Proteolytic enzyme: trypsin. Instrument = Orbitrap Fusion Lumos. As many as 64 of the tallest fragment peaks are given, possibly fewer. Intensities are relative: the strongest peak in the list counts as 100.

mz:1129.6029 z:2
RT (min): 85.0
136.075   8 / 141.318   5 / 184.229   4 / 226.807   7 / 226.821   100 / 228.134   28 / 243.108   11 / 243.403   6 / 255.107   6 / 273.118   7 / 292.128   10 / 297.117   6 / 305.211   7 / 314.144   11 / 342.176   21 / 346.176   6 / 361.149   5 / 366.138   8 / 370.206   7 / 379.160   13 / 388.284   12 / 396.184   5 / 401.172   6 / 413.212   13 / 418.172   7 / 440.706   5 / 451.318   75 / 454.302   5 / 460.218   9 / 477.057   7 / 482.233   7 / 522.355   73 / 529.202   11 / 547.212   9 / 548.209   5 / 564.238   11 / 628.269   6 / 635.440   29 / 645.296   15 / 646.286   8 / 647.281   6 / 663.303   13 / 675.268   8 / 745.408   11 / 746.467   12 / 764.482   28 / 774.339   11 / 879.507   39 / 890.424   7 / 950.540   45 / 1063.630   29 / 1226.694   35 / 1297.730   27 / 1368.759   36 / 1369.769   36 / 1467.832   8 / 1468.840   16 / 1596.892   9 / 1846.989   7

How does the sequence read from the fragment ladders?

The precursor appears at m/z 1129.6029 with charge 2+; its neutral mass is 2257.191 Da.

y-ion series, C-terminus onward, starting at 19.018 (water plus a proton):
y1 451.318: +432.300 = K(+304.21)
y2 522.355: +71.037 = A
y3 635.440: +113.085 = L/I
y4 764.482: +129.042 = E
y5 879.507: +115.025 = D
y6 950.540: +71.033 = A
y7 1063.630: +113.090 = L/I
y8 1226.694: +163.064 = Y
y9 1297.730: +71.036 = A
y10 1368.759: +71.029 = A
y11 1467.832: +99.073 = V
From the final y ion to the full peptide (MH+): 790.37 = residues left unassigned

b series read N-terminus first; origin at a proton (1.007):
b2 228.134: +227.127 = a gap (could be A + R, or L/I + N, or Q + V, in either order)
b3 342.176: +114.042 = N
b4 413.212: +71.036 = A
b6 663.303: +250.091 = a gap (could be C + F, or S + Y, in either order)
b8 890.424: +227.121 = a gap (could be A + R, or L/I + N, or Q + V, in either order)

Between the cleavages of b 663.303 and y 1467.832, by the precursor mass: 128.07 = Q

Together the steps give <227.127>NA<250.091>QVAAYLADELAK(tmtpro), with each open stretch written as its mass. Each L may be isoleucine.

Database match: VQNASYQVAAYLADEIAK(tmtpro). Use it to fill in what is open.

227.127: VQ, 227.127 by calculation
250.091: SY, 250.095 by calculation
Peptide mass: 2257.192 Da (calculated).

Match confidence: very strong
Assigned peaks: y1 (451.318) | y2 (522.355) | y3 (635.440) | y4 (764.482) | y5 (879.507) | y6 (950.540) | y7 (1063.630) | y8 (1226.694) | y9 (1297.730) | y10 (1368.759) | y11 (1467.832) | b2 (228.134) | b3 (342.176) | b4 (413.212) | b6 (663.303) | b8 (890.424) | y4-18 (746.467) | b4-17 (396.184) | b5-18 (482.233) | b6-18 (645.296) | b6-17 (646.286) | b7-17 (774.339) | internal QN (243.108) | internal NAS-18 (255.107) | internal NAS (273.118) | internal YQ (292.128) | internal QNA (314.144) | internal SYQ-18 (361.149) | internal QVAA (370.206) | internal SYQ (379.160) | immonium Y (136.075) | intact tag (305.211) | y10 iso1 (1369.769)